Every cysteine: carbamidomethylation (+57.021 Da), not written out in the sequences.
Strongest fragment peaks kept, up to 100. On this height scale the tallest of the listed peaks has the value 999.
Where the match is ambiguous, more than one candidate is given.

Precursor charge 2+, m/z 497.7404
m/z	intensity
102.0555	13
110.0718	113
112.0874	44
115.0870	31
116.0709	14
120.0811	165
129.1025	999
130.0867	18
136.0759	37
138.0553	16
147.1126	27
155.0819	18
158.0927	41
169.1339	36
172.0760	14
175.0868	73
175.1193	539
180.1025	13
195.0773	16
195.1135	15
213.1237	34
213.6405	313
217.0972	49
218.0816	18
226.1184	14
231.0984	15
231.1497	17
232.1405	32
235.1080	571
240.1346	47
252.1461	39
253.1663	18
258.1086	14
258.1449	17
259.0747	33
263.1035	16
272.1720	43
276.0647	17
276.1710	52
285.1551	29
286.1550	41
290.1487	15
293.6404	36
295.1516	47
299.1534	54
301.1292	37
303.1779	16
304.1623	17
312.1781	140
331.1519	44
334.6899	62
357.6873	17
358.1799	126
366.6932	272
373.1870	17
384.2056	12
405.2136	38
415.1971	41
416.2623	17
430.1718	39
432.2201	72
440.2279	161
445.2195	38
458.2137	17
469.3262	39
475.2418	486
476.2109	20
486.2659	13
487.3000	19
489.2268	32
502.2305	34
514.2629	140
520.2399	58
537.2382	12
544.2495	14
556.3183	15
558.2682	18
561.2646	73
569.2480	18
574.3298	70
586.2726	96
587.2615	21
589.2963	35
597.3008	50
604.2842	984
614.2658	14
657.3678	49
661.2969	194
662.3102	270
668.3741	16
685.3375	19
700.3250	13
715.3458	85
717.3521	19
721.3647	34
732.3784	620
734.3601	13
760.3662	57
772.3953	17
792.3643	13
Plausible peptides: {"DFKEYHR": "very strong"}
Molecular formula: C45H63N13O13
Explained intensity: 58%
Neutral mass: 993.466 Da
Order not fixed by the main ion series: none
Marked peaks: 102.0555 E immonium, 110.0718 H immonium, 112.0874 R-NH3 immonium, 120.0811 F immonium, 136.0759 Y immonium, 158.0927 y1-NH3, 175.1193 y1, 235.1080 a2, 240.1346 internal-KE-H2O, 258.1449 internal-KE, 263.1035 b2, 276.1710 internal-FK, 293.6404 y4-H2O 2+, 295.1516 y2-NH3, 301.1292 internal-YH, 312.1781 y2, 357.6873 y5-H2O 2+, 358.1799 y5-NH3 2+, 366.6932 y5 2+, 373.1870 b3-H2O, 405.2136 internal-FKE, 430.1718 internal-EYH, 440.2279 y6 2+, 458.2137 y3-NH3, 475.2418 y3, 489.2268 prec-NH3 2+, 502.2305 b4-H2O, 520.2399 b4, 558.2682 internal-KEYH, 586.2726 y4-H2O, 587.2615 y4-NH3, 604.2842 y4, 715.3458 y5-NH3, 732.3784 y5
Probably co-isolated: CDM(+15.99)SALQR (2+, m/z 498.72): 276.0647 b2, 303.1779 y2, 416.2623 y3, 487.3000 y4, 574.3298 y5, 721.3647 y6

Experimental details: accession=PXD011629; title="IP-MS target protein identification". Sample conditions: material: SDS-PAGE gel band of immunoprecipitate; treatment: immunoprecipitation with monoclonal antibody; extract: antibody pull-down, in-gel digest. The protease here was trypsin. Fragmentation used: HCD.